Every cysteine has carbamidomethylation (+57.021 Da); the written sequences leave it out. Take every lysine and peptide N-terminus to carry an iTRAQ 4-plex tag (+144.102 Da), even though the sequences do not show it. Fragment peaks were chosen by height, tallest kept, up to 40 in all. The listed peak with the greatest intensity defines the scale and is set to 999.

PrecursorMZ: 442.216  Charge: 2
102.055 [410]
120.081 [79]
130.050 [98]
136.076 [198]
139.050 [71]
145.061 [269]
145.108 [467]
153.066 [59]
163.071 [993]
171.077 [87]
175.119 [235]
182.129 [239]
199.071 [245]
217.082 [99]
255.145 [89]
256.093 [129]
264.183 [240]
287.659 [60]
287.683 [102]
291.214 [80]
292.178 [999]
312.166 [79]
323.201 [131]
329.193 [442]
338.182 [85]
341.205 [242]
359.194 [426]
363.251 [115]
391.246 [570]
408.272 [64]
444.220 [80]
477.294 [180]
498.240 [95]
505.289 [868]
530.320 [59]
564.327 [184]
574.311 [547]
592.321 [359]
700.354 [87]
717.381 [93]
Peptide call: FVNSESG (0.95)
Monoisotopic mass: 882.4205 Da | Explained intensity: 67% | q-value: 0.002 | Source protein: Citrate synthase (Csl, Q80X68) | Location: 460-466 | Observed mass: 882.417 Da | Order taken from the database: S6-G7
Interpreted peaks:
102.055 → immonium E
120.081 → immonium F
145.061 → y2-H2O
145.108 → cleaved tag
163.071 → y2
199.071 → int SE-H2O
217.082 → int SE
264.183 → a1
292.178 → b1
363.251 → a2
391.246 → b2
477.294 → a3
505.289 → b3
564.327 → a4
574.311 → b4-H2O
592.321 → b4

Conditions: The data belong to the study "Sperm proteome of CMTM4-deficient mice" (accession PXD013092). The specimen is from Mus musculus. Sample details: material: sperm; itraq mix: Cmtm4 knockout and wild type. Protease: trypsin. MS used: Q Exactive.